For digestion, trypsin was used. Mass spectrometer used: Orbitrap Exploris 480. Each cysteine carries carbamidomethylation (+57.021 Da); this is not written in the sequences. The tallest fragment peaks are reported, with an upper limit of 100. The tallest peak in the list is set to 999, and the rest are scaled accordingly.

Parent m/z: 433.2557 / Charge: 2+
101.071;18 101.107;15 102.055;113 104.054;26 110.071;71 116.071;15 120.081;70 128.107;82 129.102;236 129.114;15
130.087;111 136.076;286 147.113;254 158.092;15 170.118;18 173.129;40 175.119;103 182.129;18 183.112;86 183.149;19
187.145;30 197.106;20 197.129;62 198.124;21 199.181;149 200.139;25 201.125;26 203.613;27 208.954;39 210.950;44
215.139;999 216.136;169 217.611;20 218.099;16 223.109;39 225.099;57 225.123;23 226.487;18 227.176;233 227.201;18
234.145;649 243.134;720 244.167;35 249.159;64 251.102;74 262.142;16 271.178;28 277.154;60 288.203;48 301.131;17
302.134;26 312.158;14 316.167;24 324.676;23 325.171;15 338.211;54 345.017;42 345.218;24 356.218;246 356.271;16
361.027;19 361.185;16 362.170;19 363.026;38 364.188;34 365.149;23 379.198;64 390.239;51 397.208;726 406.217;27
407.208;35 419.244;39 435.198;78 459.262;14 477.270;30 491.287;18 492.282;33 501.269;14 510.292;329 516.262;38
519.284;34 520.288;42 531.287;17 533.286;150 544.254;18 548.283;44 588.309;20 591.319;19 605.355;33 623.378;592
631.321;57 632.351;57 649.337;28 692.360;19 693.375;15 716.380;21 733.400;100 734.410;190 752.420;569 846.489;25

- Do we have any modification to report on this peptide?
  No.

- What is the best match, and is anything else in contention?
  IELLYSK (confident, 99%)

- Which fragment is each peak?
  147.113 = y1+ +K | 234.145 = y2+ +S | 397.208 = y3+ +Y | 510.292 = y4+ +L | 623.378 = y5+ +L | 752.420 = y6+ +E | 243.134 = b2+ +IE | 356.218 = b3+ +L | 129.102 = y1-H2O+ | 130.087 = y1-NH3+ | 216.136 = y2-H2O+ | 379.198 = y3-H2O+ | 492.282 = y4-H2O+ | 734.410 = y6-H2O+ | 225.123 = b2-H2O+ | 338.211 = b3-H2O+ | 215.139 = a2+ | 199.181 = internal LL-CO | 223.109 = internal YS-CO | 227.176 = internal LL | 249.159 = internal LY-CO | 251.102 = internal YS | 277.154 = internal LY | 364.188 = internal LYS | 390.239 = internal LLY | 477.270 = internal LLYS | 519.284 = internal ELLY | 101.107 = imm(K) | 102.055 = imm(E) | 136.076 = imm(Y)

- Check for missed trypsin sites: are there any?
  It has none.

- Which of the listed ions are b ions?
  b2 and b3.

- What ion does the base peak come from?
  The peak at m/z 215.139 comes from a2+, that is, the first 2 residues (IE), charge 1+, minus CO.

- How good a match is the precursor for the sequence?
  Compared with the calculated m/z (433.2551), the error amounts to +1.4 ppm.